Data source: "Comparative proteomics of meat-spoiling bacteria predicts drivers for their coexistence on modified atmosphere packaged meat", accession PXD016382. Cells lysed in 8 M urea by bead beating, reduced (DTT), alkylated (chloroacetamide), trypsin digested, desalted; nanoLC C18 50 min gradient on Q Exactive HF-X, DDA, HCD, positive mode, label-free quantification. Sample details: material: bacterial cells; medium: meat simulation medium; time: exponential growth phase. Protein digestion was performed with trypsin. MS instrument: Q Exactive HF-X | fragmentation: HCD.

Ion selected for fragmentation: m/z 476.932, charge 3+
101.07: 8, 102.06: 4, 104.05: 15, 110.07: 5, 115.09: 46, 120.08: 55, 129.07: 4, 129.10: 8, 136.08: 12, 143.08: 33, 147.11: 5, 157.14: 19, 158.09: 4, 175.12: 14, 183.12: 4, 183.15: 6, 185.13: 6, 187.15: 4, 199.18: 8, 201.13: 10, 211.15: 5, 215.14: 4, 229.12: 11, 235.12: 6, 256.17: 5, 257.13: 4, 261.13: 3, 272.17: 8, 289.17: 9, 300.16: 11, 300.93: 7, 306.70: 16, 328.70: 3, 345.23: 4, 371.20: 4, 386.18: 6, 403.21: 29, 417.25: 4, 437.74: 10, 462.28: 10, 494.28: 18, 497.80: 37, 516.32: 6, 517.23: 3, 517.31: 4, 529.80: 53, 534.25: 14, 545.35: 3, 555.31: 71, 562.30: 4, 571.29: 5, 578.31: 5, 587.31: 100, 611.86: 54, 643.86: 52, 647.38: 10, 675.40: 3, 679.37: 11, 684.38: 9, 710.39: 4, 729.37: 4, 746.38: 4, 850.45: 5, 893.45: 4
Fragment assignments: 104.05 M immonium | 115.09 a2+ | 143.08 b2+ | 157.14 int AL-CO | 158.09 y1-NH3+ | 175.12 y1+ | 185.13 int AL | 201.13 int LD-CO | 229.12 int LD | 256.17 b3+ | 261.13 int LM(ox) | 272.17 y2+ | 300.16 int ALD | 306.70 y5++ | 371.20 b4+ | 437.74 y7++ | 462.28 y8-CH4SO++ | 494.28 y8++ | 497.80 y9-CH4SO++ | 529.80 y9++ | 555.31 y10-CH4SO++ | 578.31 y10-H2O++ | 587.31 y10++ | 611.86 y11-CH4SO++ | 643.86 y11++ | 647.38 y12-CH4SO++ | 679.37 y12++
Peptide: AALDALM(ox)DIARPR
ID confidence: 0.99
Modified residues: oxidation on M7; Chemical formula: C60H105N19O19S; Intensity explained: 70%; Cleavages seen: 9 of 12; Protein's organism: Carnobacterium maltaromaticum; Measured neutral mass: 1427.774 Da; Order not fixed by the main ion series: M7-D8, I9-R11